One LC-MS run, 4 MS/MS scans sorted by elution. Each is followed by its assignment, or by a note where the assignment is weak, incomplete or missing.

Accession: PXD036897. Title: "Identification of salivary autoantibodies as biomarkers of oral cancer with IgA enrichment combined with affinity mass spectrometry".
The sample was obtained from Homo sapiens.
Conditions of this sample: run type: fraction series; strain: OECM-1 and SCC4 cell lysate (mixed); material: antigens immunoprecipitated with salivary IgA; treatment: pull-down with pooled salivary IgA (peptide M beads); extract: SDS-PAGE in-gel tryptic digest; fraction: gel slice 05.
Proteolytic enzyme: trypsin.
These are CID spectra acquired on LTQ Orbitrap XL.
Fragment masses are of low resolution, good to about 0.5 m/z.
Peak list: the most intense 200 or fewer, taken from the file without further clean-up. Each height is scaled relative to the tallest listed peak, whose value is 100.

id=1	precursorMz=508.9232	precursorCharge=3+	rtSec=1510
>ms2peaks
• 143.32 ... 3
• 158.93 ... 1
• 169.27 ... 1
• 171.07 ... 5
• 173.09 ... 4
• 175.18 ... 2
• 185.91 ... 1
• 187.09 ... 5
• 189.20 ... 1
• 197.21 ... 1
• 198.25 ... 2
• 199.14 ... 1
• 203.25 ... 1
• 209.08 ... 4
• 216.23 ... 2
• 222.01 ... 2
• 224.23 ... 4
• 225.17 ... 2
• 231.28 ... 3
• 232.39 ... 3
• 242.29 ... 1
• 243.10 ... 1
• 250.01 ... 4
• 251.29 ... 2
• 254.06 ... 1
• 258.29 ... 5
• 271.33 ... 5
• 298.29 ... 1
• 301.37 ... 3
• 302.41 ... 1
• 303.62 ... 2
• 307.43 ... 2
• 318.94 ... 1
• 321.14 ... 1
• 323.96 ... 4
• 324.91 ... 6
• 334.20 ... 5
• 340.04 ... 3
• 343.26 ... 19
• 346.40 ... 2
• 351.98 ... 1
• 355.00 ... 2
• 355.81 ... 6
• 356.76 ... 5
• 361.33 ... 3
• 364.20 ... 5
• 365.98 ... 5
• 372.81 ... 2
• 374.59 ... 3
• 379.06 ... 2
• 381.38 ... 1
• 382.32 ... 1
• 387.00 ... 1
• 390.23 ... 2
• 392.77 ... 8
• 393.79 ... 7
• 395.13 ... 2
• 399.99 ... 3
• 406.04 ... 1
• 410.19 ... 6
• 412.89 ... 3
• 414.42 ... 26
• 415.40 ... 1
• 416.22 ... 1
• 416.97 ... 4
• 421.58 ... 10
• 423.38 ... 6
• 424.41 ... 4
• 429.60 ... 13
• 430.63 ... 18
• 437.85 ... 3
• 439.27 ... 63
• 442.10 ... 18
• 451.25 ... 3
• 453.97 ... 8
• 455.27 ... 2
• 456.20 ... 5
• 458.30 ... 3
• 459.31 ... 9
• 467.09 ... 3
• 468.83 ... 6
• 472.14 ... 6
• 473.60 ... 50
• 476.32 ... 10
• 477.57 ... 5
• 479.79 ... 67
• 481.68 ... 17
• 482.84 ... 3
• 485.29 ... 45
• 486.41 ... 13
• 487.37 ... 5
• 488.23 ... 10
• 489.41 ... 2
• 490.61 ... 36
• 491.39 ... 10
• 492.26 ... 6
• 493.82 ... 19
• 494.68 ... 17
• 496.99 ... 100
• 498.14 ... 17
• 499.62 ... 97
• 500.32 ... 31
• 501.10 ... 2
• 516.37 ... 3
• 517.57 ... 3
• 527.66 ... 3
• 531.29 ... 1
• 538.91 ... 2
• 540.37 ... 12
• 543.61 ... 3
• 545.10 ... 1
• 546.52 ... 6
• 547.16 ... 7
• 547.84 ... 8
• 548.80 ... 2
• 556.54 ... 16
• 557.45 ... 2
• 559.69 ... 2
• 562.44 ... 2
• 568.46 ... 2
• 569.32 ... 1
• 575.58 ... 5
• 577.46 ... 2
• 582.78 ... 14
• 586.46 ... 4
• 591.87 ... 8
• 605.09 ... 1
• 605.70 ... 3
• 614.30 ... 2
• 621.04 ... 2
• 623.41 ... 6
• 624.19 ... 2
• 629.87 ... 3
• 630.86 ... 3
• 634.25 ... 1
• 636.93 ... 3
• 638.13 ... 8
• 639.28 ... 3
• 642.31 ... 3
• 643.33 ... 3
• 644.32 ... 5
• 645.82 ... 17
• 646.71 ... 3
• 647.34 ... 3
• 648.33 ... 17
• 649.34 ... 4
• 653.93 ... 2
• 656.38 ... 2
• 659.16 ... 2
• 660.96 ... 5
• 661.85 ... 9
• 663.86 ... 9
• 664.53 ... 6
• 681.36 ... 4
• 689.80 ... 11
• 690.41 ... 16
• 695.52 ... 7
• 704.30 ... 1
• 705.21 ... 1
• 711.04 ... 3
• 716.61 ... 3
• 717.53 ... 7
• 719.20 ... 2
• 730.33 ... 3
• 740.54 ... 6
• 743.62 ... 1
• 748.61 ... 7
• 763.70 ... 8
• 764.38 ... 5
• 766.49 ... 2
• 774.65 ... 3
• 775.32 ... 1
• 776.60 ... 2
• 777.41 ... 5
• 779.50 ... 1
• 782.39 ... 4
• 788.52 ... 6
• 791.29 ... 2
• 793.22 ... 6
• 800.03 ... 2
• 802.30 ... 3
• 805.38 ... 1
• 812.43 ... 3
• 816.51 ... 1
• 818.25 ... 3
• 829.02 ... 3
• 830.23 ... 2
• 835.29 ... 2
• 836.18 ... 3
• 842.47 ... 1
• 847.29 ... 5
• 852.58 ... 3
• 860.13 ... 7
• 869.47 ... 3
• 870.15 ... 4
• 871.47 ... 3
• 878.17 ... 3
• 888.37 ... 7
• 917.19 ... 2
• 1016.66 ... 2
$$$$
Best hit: unknown
Precursor neutral mass: 1523.748 Da

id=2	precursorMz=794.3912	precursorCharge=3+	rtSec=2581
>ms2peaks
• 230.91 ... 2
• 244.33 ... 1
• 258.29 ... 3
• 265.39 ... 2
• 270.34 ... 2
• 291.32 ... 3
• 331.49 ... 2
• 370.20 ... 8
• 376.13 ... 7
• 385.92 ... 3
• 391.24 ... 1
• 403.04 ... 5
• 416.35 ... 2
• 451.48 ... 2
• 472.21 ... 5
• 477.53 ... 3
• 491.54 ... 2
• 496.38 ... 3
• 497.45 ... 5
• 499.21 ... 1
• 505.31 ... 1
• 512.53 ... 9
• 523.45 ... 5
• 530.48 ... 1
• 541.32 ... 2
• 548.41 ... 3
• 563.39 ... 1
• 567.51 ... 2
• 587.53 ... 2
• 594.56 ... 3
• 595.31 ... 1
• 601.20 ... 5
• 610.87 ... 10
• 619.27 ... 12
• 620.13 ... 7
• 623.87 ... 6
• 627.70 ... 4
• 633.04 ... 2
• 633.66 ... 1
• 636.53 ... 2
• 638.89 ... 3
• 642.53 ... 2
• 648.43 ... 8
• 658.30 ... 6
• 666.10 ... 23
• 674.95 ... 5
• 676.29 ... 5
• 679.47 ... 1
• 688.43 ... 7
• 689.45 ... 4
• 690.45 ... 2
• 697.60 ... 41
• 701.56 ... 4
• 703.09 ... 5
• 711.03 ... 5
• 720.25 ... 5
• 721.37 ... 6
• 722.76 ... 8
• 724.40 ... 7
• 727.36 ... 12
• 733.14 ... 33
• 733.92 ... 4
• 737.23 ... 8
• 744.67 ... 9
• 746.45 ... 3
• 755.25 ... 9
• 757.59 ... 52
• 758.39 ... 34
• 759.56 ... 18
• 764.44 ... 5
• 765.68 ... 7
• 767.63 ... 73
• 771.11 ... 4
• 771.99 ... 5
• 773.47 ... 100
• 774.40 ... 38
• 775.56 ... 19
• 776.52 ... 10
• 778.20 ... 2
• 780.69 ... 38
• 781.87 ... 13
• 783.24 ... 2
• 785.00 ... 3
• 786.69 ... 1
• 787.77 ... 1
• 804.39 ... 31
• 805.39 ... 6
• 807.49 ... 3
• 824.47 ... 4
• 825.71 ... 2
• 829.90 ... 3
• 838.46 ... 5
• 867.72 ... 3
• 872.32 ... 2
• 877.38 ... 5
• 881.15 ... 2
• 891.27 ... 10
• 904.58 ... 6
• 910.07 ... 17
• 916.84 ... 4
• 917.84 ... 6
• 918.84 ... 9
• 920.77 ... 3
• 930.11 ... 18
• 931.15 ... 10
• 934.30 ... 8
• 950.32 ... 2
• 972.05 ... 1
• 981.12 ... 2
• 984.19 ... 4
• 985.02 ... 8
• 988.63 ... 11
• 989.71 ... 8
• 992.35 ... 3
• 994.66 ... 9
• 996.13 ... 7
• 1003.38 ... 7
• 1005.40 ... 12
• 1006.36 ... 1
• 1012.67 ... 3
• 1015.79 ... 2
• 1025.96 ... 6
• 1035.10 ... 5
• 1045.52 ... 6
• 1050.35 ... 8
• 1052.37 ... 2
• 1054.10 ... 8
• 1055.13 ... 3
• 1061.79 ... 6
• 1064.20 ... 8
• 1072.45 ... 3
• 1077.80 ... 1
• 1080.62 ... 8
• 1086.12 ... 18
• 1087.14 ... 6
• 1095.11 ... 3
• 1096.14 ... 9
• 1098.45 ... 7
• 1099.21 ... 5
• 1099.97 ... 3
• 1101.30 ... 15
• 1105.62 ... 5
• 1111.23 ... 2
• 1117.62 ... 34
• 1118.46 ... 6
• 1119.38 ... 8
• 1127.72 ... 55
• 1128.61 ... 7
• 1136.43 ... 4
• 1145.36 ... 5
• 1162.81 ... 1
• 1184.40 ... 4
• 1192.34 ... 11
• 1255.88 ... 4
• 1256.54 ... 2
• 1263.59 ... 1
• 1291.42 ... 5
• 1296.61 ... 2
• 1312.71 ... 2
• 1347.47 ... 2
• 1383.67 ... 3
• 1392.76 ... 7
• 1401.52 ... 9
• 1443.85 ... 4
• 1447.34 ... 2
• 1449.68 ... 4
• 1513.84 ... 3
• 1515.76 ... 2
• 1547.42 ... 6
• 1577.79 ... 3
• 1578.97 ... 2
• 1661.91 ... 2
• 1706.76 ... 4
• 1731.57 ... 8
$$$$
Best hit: KGETFSC[Propionamide]M[Oxidation]VGHEALPLAFTQK
Confidence: likely, 65%
Lower-ranked matches: another sequence or form - unlikely, 35%
Precursor neutral mass: 2380.152 Da
Assigned peaks: 376.13 -> y3 +TQK, 523.45 -> y4 +F, 804.39 -> y7 +PLA, 988.63 -> y9 +AL, 1117.62 -> y10 +E, 910.07 -> y16^2, 416.35 -> b4, 824.47 -> b7 +FSC[Propionamide], 697.60 -> b12^2, 1577.79 -> b14 +AL, 930.11 -> b17^2 +PLA, 1054.10 -> b19^2 +FT, 780.69 -> b14-H2O^2, 994.66 -> b18-H2O^2, 619.27 -> y11-H2O^2 or y11-NH3^2, 733.14 -> b13^2 or y19^3, 805.39 -> y7 isotope, 989.71 -> y9 isotope, 1118.46 -> y10 isotope, 1578.97 -> b14 isotope

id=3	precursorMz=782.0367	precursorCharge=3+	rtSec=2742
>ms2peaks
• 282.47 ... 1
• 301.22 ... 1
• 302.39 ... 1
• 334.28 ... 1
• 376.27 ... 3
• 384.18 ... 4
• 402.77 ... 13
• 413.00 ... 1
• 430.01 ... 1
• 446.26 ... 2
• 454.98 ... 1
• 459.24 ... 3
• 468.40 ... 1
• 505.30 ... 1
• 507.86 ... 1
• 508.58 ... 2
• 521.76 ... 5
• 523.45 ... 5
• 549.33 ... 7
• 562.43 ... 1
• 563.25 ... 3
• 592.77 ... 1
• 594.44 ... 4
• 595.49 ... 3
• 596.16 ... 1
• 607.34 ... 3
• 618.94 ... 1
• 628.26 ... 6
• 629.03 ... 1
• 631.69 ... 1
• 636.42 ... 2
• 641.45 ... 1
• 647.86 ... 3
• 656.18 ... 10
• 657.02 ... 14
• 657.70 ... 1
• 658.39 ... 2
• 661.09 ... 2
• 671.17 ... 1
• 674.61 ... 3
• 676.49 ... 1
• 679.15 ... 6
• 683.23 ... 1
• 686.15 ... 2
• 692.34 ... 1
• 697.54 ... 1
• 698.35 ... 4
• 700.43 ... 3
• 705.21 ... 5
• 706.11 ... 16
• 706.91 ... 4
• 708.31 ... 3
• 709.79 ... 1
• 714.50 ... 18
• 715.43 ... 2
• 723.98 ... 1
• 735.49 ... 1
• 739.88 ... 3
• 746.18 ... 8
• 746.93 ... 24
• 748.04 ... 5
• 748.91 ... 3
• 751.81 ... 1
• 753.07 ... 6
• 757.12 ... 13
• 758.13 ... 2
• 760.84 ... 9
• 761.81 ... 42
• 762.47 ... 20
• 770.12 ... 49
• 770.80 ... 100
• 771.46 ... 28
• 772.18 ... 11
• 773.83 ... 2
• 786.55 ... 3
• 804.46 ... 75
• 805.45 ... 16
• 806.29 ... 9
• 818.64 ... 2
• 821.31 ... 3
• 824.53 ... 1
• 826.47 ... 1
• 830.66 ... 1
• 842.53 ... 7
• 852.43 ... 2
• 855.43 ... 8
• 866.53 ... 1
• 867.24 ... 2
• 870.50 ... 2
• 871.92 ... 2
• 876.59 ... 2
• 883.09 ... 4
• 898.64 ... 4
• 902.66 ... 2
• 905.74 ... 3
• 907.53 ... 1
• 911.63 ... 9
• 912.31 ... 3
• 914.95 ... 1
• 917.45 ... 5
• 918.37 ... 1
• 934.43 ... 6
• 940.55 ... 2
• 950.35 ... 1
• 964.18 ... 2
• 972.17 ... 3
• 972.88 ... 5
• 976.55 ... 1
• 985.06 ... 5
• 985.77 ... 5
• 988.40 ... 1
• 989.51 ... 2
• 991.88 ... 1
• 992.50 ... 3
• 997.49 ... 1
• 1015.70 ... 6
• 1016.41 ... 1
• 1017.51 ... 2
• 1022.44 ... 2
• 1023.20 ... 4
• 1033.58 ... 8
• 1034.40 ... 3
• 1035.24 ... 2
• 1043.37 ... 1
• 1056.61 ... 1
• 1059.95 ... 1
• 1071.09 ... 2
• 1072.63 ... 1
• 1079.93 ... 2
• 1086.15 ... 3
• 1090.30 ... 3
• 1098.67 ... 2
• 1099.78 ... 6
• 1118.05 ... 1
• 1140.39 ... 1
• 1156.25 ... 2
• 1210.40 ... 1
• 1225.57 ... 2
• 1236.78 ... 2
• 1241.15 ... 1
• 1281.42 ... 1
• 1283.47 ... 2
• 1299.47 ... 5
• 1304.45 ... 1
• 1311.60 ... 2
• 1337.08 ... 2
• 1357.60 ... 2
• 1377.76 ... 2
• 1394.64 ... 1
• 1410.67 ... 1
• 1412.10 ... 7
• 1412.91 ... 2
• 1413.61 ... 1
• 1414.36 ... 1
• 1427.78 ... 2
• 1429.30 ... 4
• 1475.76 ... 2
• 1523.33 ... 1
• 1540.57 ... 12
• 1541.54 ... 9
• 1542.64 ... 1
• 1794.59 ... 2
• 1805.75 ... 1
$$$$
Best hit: KGDTFSC[Trioxidation]M[Oxidation]VGHEALPLAFTQK
Confidence: probable, 90%
Lower-ranked matches: nothing close
Mass error: +0.3 ppm
Precursor neutral mass: 2343.088 Da
Order not fixed by the main ion series: K1-G2, D3-T4, C7-M8, G10-A13, P15-L16, T19-K21
Assigned peaks: 376.27 -> y3 +TQK, 523.45 -> y4 +F, 594.44 -> y5 +A, 804.46 -> y7 +PL, 402.77 -> y7^2, 917.45 -> y8 +L, 1311.60 -> y12, 656.18 -> y12^2, 706.11 -> y13^2 +V, 898.64 -> y16^2 +SC[Trioxidation]M[Oxidation], 972.17 -> y17^2 +F, 1079.93 -> y19^2 +DT, 549.33 -> b5, 636.42 -> b6 +S, 934.43 -> b8 +C[Trioxidation]M[Oxidation], 1033.58 -> b9 +V, 714.50 -> b13^2, 1540.57 -> b14 +L, 770.80 -> b14^2, 911.63 -> b17^2 +PLA, 985.06 -> b18^2 +F, 786.55 -> y7-H2O, 384.18 -> b4-H2O, 761.81 -> b14-H2O^2, 805.45 -> y7 isotope, 918.37 -> y8 isotope, 1034.40 -> b9 isotope, 1541.54 -> b14 isotope

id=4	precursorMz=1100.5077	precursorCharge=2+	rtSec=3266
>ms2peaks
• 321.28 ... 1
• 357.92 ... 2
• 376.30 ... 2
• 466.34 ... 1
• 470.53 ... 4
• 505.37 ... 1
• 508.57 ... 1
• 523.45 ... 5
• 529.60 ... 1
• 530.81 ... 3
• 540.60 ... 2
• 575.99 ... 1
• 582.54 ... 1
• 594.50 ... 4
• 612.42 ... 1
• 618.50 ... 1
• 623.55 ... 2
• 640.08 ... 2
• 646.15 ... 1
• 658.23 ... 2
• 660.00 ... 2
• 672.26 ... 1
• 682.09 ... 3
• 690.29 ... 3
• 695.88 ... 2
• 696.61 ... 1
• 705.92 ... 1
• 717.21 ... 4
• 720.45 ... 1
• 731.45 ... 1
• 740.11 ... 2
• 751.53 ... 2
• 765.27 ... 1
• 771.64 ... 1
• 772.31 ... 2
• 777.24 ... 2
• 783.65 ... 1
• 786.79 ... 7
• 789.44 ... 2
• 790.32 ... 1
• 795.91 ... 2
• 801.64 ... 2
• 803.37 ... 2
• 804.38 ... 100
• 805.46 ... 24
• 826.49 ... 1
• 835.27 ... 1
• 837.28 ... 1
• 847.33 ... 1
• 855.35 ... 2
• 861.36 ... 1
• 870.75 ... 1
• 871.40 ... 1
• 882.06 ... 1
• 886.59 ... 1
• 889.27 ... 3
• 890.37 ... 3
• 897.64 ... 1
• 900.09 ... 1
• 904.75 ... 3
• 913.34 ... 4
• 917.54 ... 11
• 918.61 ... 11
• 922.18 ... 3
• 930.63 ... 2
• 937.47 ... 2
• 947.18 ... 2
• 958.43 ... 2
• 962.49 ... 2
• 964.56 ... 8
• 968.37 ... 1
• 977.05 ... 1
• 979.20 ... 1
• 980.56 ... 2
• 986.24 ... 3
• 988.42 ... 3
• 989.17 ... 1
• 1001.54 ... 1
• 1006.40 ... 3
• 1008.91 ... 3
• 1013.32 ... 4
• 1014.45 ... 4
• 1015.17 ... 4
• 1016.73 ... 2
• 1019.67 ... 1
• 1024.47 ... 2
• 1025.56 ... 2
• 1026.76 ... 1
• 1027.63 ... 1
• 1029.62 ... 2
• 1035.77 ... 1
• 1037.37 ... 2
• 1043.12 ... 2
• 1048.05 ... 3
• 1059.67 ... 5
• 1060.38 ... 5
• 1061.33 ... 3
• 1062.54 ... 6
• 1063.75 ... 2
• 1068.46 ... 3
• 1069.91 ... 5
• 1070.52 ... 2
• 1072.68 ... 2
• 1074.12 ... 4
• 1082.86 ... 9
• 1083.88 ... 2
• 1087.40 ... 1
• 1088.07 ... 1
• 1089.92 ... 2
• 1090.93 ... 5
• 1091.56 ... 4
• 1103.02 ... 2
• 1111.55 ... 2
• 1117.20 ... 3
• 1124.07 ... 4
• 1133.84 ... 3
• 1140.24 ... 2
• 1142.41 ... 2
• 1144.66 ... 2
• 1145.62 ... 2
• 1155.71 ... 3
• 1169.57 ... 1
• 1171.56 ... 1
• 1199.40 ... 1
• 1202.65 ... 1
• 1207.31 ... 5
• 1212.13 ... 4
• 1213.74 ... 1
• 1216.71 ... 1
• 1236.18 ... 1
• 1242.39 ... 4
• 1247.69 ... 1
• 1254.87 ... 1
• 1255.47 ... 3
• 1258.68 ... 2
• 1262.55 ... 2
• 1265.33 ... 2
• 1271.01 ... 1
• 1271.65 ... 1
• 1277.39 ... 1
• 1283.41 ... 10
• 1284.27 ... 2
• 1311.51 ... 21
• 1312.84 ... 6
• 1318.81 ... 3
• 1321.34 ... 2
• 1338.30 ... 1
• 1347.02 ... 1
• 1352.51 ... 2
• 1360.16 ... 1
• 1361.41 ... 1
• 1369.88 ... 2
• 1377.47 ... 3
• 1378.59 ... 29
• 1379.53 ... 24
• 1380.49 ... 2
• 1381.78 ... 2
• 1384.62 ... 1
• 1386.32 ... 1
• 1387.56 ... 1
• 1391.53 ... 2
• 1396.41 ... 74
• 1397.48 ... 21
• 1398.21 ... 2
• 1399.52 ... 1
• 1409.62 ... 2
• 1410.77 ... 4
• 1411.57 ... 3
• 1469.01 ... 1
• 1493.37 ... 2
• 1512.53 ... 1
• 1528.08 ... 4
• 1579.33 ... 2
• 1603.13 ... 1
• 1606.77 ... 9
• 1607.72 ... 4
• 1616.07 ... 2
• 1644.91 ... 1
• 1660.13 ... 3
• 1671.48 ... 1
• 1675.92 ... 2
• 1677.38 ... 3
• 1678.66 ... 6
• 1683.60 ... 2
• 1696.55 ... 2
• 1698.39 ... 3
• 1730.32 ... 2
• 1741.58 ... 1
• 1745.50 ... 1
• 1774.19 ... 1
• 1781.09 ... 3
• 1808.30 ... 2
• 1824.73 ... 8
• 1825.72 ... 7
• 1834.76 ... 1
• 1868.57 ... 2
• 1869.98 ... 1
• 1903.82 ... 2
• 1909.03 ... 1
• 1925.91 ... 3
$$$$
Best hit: GDTFSC[Trioxidation]MVGHEALPLAFTQK
Confidence: probable, 85%
Lower-ranked matches: another sequence or form - unlikely, 15%
Mass error: +1.5 ppm
Precursor neutral mass: 2199.001 Da
Order not fixed by the main ion series: G1-D2, T3-M7, G9-E11, P14-L15, A16-F17, Q19-K20
Assigned peaks: 376.30 -> y3 +TQK, 804.38 -> y7, 917.54 -> y8 +L, 988.42 -> y9 +A, 1311.51 -> y12 +GHE, 1410.77 -> y13 +V, 1014.45 -> y18^2, 889.27 -> b8, 1283.41 -> b12, 1396.41 -> b13 +L, 1606.77 -> b15 +PL, 1824.73 -> b17 +AF, 1925.91 -> b18 +T, 690.29 -> y6-NH3, 772.31 -> b7-H2O, 1265.33 -> b12-H2O, 1378.59 -> b13-H2O, 1091.56 -> prec-H2O^2, 805.46 -> y7 isotope, 1284.27 -> b12 isotope, 1379.53 -> b13-H2O isotope, 1397.48 -> b13 isotope, 1607.72 -> b15 isotope, 1825.72 -> b17 isotope